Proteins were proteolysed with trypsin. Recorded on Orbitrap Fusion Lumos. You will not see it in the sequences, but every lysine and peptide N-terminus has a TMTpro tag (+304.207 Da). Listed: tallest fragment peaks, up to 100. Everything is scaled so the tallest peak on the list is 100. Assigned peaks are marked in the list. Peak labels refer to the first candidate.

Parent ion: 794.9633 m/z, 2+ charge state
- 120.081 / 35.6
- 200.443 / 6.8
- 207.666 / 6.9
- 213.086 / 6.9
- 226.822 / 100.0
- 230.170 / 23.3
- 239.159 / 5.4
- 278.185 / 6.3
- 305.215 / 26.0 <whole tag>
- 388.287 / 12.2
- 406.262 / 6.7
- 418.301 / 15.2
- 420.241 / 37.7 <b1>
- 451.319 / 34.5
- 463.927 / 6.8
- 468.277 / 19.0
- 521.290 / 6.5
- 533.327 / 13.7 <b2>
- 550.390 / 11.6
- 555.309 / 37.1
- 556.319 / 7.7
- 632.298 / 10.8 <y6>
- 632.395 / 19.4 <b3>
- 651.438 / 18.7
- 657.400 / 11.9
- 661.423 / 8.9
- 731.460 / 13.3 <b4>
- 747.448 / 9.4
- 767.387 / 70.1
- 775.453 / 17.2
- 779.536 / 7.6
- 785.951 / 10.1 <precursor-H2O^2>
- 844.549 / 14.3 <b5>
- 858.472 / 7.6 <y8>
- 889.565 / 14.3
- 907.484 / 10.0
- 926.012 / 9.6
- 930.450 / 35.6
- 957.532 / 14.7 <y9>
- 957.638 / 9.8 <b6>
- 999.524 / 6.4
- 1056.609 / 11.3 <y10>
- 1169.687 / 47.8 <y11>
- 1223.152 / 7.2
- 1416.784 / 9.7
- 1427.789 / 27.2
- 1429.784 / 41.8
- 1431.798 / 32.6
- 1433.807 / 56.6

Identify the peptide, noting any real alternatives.
N(deam)IVVILPSSGER (prob. 99%)

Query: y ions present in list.
y6, y8, y9, y10 and y11.

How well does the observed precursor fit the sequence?
The error is -2.3 ppm relative to the theoretical m/z of 794.9651.